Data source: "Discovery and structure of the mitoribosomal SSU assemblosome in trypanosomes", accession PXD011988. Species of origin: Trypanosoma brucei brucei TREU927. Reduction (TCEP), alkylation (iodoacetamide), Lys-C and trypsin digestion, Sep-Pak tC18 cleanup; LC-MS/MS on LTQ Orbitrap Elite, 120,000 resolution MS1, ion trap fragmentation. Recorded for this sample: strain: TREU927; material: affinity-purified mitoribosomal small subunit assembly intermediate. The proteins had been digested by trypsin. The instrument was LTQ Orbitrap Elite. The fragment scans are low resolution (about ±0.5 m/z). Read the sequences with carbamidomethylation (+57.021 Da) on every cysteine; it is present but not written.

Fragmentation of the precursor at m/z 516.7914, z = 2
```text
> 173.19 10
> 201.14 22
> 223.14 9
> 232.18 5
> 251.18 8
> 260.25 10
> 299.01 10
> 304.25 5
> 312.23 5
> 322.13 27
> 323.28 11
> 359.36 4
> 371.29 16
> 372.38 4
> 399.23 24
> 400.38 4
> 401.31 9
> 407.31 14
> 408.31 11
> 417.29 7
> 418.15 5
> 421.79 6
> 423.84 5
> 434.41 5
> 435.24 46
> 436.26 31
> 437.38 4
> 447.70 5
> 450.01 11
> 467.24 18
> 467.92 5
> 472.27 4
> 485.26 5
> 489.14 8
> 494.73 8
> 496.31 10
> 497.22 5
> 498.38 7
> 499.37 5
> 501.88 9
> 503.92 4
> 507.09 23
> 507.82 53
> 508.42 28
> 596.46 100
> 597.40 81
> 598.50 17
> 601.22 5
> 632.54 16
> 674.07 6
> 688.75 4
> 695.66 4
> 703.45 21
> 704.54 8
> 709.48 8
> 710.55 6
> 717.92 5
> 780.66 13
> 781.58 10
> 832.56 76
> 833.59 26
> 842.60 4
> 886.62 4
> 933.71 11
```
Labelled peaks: y2 at 260.25, y3 at 359.36, y5 at 632.54, y6 at 703.45, y7 at 832.56, y8 at 933.71, y8(2+) at 467.24, b2 at 201.14, b4 at 401.31, b8 at 886.62, b3-H2O at 312.23, b5-H2O at 496.31, a2 at 173.19, precursor-H2O(2+) at 507.82, y6 isotope at 704.54, y7 isotope at 833.59
Best match: VTEALCVLK - almost certain, 99%
Modifications: only the fixed ones | Elemental formula: C45H81N11O14S | Precursor mass error: -0.3 ppm | Intensity explained: 32% | Bonds covered: 7 of 8 | Residues the ladder does not order: L5-C6